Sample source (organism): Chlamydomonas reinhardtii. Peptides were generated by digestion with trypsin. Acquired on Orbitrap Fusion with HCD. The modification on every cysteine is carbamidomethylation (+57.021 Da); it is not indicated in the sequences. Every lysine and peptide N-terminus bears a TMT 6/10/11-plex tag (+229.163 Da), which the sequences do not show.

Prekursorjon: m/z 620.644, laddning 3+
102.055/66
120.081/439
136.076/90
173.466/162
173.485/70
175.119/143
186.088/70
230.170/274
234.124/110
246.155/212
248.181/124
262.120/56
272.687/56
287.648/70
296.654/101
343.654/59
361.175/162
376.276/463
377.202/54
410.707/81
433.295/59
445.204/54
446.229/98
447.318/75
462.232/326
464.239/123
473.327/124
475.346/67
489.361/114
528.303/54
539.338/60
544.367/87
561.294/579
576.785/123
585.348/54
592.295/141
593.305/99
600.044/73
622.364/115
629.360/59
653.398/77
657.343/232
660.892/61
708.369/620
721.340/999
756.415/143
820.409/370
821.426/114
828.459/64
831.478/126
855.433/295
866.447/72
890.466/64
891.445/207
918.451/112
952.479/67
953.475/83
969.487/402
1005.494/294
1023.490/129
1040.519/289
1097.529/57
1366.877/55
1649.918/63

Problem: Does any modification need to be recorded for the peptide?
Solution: Affirmative: oxidation on M1.

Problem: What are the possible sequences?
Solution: M(+15.99)SQEVANFFVSEAR
Match probability: 0.99

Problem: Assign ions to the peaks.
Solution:
- immonium E, 102.06
- immonium F, 120.08
- y1, 175.12
- int AN, 186.09
- tag ion, 230.17
- int NF-CO, 234.12
- y2, 246.16
- int NF, 262.12
- b1, 377.20
- y4-NH3, 445.20
- b2-H2O, 446.23
- y4, 462.23
- b2, 464.24
- y5, 561.29
- b3, 592.30
- b4-CH4SO, 657.34
- y6, 708.37
- b4, 721.34
- b5-CH4SO, 756.42
- b5, 820.41
- y7, 855.43
- b6, 891.45
- y8, 969.49
- b7, 1005.49
- y9-NH3, 1023.49
- y9, 1040.52